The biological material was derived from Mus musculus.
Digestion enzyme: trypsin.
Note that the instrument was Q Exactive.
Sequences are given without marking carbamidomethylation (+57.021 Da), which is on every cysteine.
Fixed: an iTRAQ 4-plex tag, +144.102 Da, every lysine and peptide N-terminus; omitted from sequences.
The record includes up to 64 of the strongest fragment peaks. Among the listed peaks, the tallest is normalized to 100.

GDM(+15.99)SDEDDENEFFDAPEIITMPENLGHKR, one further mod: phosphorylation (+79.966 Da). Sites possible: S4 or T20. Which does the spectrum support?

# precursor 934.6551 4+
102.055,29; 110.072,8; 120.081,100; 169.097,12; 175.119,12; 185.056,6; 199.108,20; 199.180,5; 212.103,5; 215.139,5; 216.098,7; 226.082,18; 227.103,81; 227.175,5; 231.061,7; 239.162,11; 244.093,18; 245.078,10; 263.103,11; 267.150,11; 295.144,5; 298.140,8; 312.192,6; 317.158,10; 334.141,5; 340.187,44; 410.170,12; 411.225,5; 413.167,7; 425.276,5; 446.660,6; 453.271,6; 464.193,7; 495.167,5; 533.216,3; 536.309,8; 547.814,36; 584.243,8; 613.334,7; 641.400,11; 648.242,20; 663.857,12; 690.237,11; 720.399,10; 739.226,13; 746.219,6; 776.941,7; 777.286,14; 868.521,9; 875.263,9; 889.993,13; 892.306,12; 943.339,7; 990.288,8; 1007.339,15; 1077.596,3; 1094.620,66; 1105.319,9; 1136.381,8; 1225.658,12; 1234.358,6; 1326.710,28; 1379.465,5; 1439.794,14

A modification at S4 accounts for y14²⁺ at 889.993, y10 at 1326.710 and y11 at 1439.794, whereas one at T20 does not. The residue carrying it is S4: GDM(+15.99)S(+79.97)DEDDENEFFDAPEIITMPENLGHKR.

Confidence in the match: 0.99
Fragment assignments:
y1 175.119
y4 641.400
y6 868.521
y8 1094.620
y8²⁺ 547.814
y9 1225.658
y9²⁺ 613.334
y10 1326.710
y10²⁺ 663.857
y11 1439.794
y11²⁺ 720.399
y12²⁺ 776.941
y14²⁺ 889.993
b2 317.158
b3 464.193
b5 746.219
b6 875.263
b7 990.288
b8 1105.319
b9 1234.358
y8-NH3 1077.596
b4-H3PO4 533.216
b5-H3PO4 648.242
b6-H3PO4 777.286
b7-H3PO4 892.306
b8-H3PO4 1007.339
b9-H3PO4 1136.381
b11-H3PO4 1379.465
AP internal 169.097
PE-CO internal 199.108
II-CO internal 199.180
IT internal 215.139
EN-CO internal 216.098
EN-H2O internal 226.082
PE internal 227.103
II internal 227.175
DD internal 231.061
EN internal 244.093
DE internal 245.078
FD internal 263.103
FF-CO internal 267.150
FF internal 295.144
APE internal 298.140
FDA internal 334.141
PEI internal 340.187
FFD internal 410.170
APEI internal 411.225
DAPE internal 413.167
PEII internal 453.271
immonium E 102.055
immonium H 110.072
immonium F 120.081